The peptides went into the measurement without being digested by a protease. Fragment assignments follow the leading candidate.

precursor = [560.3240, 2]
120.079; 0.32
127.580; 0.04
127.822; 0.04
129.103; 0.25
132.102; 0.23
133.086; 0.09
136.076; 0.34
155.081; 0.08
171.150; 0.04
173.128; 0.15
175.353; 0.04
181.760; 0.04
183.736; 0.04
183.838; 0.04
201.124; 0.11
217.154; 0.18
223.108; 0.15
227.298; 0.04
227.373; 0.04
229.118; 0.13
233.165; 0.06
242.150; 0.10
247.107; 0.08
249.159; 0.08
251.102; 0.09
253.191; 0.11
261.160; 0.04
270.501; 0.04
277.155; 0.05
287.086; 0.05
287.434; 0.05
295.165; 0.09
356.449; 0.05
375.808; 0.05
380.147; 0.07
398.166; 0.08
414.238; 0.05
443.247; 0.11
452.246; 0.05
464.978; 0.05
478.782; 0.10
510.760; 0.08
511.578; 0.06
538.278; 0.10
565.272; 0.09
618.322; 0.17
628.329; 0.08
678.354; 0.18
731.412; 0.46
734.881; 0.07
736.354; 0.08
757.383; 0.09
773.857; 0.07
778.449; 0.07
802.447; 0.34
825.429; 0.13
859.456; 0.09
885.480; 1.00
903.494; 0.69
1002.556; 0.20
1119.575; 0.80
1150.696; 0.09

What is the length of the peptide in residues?
Peptide length = 11 residues.

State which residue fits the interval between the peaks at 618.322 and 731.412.
For a gap of 113.090, the match is leucine or isoleucine (L/I), with residue mass 113.084.

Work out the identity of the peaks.
y2 = 217.154 | b4 = 414.238 | b6 = 618.322 | b7 = 731.412 | b8 = 802.447 | b9 = 903.494 | b9^2 = 452.246 | b10 = 1002.556 | b9-H2O = 885.480 | b9-H2O^2 = 443.247 | internal TV-CO = 173.128 | internal TV = 201.124 | internal GLA = 242.150 | Imm-F = 120.079

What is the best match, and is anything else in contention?
1. KLGDFGLATVV (99%)